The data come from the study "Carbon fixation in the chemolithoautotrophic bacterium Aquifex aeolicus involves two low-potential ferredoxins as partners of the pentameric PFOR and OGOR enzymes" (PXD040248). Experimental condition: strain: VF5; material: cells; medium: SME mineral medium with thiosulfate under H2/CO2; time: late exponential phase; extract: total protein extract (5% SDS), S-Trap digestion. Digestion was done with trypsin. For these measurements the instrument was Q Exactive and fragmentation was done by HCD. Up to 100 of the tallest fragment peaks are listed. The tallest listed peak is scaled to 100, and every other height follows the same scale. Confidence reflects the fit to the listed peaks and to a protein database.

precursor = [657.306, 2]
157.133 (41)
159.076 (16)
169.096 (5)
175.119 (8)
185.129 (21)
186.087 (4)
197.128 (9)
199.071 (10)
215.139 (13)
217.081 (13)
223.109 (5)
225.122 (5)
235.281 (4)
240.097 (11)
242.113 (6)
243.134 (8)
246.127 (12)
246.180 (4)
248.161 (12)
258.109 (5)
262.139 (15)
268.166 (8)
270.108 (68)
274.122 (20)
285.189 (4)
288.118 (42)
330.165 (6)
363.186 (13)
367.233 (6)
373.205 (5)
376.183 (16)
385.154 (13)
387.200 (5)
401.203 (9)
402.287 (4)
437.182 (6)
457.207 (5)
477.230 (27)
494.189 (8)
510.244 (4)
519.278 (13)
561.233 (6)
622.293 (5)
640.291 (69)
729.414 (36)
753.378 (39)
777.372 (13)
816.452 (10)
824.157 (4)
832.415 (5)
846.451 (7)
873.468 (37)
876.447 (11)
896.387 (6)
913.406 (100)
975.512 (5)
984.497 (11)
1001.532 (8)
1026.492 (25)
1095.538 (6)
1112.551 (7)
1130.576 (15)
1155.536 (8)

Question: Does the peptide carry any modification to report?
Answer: Reportable modification: yes; carbamidomethylation on C5.

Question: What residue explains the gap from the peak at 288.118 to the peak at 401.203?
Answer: A residue mass of 113.084, that of leucine or isoleucine (L/I), matches the observed gap of 113.085.

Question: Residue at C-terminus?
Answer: It is lysine (K).

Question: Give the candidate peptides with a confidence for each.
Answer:
* ASEIC[Carbamidomethyl]IYTNDK [99%]

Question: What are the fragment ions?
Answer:
159.08	b2
199.07	int(SE-H2O)
215.14	int(EI-CO)
217.08	int(SE)
225.12	int(EI-H2O)
243.13	int(EI)
246.13	int(IC[Carbamidomethyl]-CO)
262.14	y2
270.11	b3-H2O
274.12	int(IC[Carbamidomethyl])
288.12	b3
330.17	int(SEI)
373.21	a4
376.18	y3
401.20	b4
437.18	int(C[Carbamidomethyl]IY)
457.21	y7++
477.23	y4
494.19	int(YTND)
561.23	b5
640.29	y5
753.38	y6
896.39	y7-NH3
913.41	y7
1026.49	y8
1155.54	y9

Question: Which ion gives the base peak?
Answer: mz=913.406; ion=y7; description=the last 7 residues (CIYTNDK), charge 1+

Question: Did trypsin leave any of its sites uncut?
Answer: Count: 0.